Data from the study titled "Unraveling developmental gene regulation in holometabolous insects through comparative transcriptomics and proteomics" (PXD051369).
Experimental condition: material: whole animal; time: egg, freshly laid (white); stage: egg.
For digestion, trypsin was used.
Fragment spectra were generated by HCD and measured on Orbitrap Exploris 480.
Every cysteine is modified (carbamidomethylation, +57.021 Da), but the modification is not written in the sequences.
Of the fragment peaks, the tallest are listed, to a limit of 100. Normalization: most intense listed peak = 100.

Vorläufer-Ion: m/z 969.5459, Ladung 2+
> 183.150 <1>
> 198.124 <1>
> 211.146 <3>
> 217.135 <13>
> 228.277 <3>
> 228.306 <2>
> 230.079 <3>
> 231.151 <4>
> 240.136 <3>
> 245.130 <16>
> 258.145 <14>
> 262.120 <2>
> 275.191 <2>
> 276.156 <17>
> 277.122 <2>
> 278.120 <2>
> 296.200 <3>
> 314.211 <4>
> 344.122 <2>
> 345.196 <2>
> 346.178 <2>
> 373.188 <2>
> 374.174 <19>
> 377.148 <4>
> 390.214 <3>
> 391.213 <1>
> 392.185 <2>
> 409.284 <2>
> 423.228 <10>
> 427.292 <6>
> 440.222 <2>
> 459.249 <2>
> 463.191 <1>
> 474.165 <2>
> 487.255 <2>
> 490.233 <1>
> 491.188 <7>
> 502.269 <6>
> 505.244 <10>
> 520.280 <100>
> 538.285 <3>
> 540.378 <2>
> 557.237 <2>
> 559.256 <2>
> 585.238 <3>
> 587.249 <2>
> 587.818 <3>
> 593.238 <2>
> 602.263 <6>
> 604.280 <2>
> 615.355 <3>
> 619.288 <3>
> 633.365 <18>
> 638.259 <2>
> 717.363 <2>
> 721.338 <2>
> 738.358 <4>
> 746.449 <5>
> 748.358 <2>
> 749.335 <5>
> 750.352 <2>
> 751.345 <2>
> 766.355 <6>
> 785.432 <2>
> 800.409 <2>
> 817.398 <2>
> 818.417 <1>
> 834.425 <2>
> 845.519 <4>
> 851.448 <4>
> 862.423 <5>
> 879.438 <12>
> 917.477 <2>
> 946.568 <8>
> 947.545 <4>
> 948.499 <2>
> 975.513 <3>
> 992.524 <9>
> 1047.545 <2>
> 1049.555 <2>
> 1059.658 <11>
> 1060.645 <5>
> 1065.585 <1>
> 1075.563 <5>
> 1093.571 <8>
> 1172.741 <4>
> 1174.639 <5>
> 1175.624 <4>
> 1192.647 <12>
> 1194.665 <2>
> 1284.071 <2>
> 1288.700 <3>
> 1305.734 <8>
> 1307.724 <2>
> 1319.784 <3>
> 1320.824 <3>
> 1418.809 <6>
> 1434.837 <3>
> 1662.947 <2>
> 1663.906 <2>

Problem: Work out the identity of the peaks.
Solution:
276.156 → y2+ +EK
423.228 → y3+ +F
520.280 → y4+ +P
633.365 → y5+ +L
746.449 → y6+ +I
845.519 → y7+ +V
946.568 → y8+ +T
1059.658 → y9+ +L
1172.741 → y10+ +I
1319.784 → y11+ +F
390.214 → b3+ +KFN
505.244 → b4+ +D
619.288 → b5+ +N
766.355 → b6+ +F
879.438 → b7+ +I
992.524 → b8+ +L
1093.571 → b9+ +T
1192.647 → b10+ +V
1305.734 → b11+ +I
1418.809 → b12+ +L
1662.947 → b14+ +PF
258.145 → y2-H2O+
502.269 → y4-H2O+
615.355 → y5-H2O+
373.188 → b3-NH3+
602.263 → b5-NH3+
748.358 → b6-H2O+
749.335 → b6-NH3+
862.423 → b7-NH3+
975.513 → b8-NH3+
1075.563 → b9-H2O+
538.285 → b9-H2O++
1174.639 → b10-H2O+
1175.624 → b10-NH3+
587.818 → b10-H2O++
1288.700 → b11-NH3+
738.358 → a6+
851.448 → a7+
1065.585 → a9+
183.150 → int. LP-CO
211.146 → int. LP
217.135 → int. PF-CO
230.079 → int. ND
245.130 → int. PF
262.120 → int. FN
277.122 → int. FE
296.200 → int. LTV-H2O
314.211 → int. LTV
344.122 → int. NDN
374.174 → int. PFE
377.148 → int. FND
427.292 → int. ILTV
487.255 → int. LPFE
490.233 → int. DNFI
491.188 → int. FNDN

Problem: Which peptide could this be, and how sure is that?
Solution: {"KFNDNFILTVILPFEK": "99%"}